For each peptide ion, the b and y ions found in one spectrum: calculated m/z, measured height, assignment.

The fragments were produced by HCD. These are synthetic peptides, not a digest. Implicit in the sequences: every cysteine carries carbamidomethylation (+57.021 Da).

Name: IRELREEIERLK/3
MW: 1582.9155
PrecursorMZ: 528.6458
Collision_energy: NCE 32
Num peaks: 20
147.113 31 y1
260.197 10 y2
270.192 13 b2
329.716 4 y5 2+
334.714 29 b5 2+
399.235 61 b3
416.298 15 y3
458.759 3 y7 2+
463.756 48 b7 2+
512.319 15 b4
520.298 15 b8 2+
536.809 6 y8 2+
545.341 27 y4
584.820 47 b9 2+
593.351 100 y9 2+
657.872 58 y10 2+
662.870 9 b10 2+
719.412 16 b11 2+
787.467 13 y6
916.510 12 y7

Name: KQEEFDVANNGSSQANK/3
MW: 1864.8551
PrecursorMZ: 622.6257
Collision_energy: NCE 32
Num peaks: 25
147.113 12 y1
257.161 4 b2
261.156 21 y2
332.193 22 y3
386.203 6 b3
389.174 6 b6 2+
438.709 2 b7 2+
460.251 5 y4
474.227 1 b8 2+
515.246 14 b4
531.249 2 b9 2+
547.283 27 y5
616.781 2 b11 2+
634.315 23 y6
662.314 13 b5
691.337 48 y7
777.341 100 b6
805.380 28 y8
860.382 1 b16 2+
869.387 1 y16 2+
876.410 48 b7
919.423 26 y9
947.447 20 b8
990.460 9 y10
1061.490 9 b9

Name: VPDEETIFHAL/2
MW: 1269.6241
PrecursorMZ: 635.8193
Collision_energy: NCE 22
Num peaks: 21
132.102 1 y1
197.128 5 b2
203.139 3 y2
312.155 2 b3
340.198 5 y3
441.198 3 b4
487.266 5 y4
534.753 28 b9 2+
537.759 1 y9 2+
570.272 41 b10 2+
586.285 100 y10 2+
600.350 3 y5
671.288 2 b6
701.398 5 y6
784.372 3 b7
830.441 5 y7
931.441 4 b8
959.483 3 y8
1068.500 2 b9
1074.510 11 y9
1171.563 5 y10

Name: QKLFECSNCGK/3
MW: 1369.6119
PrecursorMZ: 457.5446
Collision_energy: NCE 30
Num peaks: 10
147.113 68 y1
204.134 29 y2
363.139 25 y6 2+
364.165 46 y3
478.208 42 y4
565.240 100 y5
646.356 13 b5
725.271 68 y6
854.313 31 y7
1001.382 17 y8

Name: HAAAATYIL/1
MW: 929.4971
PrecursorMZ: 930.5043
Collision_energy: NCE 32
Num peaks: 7
209.103 100 b2
280.140 62 b3
351.178 85 b4
422.215 77 b5
523.262 52 b6
686.326 82 b7
799.410 55 b8

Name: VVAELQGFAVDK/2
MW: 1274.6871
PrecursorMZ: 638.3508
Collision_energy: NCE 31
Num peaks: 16
147.113 20 y1
199.144 62 b2
262.140 15 y2
270.181 19 b3
361.208 7 y3
399.224 16 b4
432.245 17 y4
439.243 8 y8 2+
512.308 3 b5
579.314 6 y5
636.335 44 y6
764.394 31 y7
877.478 41 y8
1006.520 24 y9
1077.557 100 y10
1176.626 8 y11